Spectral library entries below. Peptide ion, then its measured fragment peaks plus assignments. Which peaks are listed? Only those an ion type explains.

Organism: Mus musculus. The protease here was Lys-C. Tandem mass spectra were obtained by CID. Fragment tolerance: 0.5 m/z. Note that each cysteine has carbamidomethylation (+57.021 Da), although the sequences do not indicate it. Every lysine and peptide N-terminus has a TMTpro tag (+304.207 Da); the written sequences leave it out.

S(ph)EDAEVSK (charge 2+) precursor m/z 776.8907
451.33	29	y1
503.24	14	b2-98
538.29	63	y2
618.27	71	b3-98
637.39	42	y3
689.31	13	b4-98
716.22	21	b3
748.47	13	y4-18
767.89	52	precursor-18^2+
818.29	31	b5-98
837.57	100	y5
916.25	15	b5
917.33	39	b6-98
952.44	15	y6
1015.30	19	b6
1081.65	17	y7
Reliability: very high, 99%

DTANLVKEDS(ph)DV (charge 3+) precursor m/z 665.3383
459.97	18	b6^2+
515.11	4	y4
538.93	16	y6^2+
644.28	33	y5
676.12	100	b7^2+
706.36	15	b4
740.55	35	b8^2+
819.41	10	b5
918.43	8	b6
978.43	7	y6-98
1076.42	9	y6
Reliability: very high, 99%